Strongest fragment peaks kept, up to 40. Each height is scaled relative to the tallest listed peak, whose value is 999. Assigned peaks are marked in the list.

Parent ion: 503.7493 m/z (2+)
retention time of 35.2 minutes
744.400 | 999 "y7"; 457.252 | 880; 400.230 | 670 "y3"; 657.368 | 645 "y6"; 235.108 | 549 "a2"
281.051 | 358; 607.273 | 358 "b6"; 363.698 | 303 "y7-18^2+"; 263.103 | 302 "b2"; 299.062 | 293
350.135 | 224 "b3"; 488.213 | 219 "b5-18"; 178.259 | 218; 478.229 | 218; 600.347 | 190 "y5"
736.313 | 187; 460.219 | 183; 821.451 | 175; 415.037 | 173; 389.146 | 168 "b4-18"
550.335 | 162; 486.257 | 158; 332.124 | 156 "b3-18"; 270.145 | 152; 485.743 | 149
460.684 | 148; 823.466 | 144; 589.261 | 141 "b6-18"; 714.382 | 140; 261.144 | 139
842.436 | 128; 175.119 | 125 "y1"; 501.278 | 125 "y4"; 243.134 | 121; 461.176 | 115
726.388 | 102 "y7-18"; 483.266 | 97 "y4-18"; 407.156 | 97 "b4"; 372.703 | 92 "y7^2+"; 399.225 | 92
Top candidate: DFSGVTPQR
Confidence in the match: very high, 99%
Elemental formula: C43H67N13O15
Precursor mass error: -3.9 ppm
Intensity explained: 56%
Backbone bonds with an ion: 6 of 8
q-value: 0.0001
Protein: Cell division cycle 5-like protein (CDC5L, Q99459)
Protein's organism: Homo sapiens
Order not shown by the fragments: D1-F2, P7-Q8

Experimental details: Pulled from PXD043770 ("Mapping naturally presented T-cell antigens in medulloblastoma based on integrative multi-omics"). Biological source: Homo sapiens. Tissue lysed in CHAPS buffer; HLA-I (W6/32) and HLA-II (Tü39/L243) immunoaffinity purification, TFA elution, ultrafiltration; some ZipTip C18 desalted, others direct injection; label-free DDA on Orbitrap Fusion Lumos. Experimental condition: material: brain tumor tissue; clinical group: medulloblastoma; extract: HLA class I immunoprecipitation (W6/32). Protease: none. The fragmentation method was CID, and the measurements were made on Orbitrap Fusion Lumos.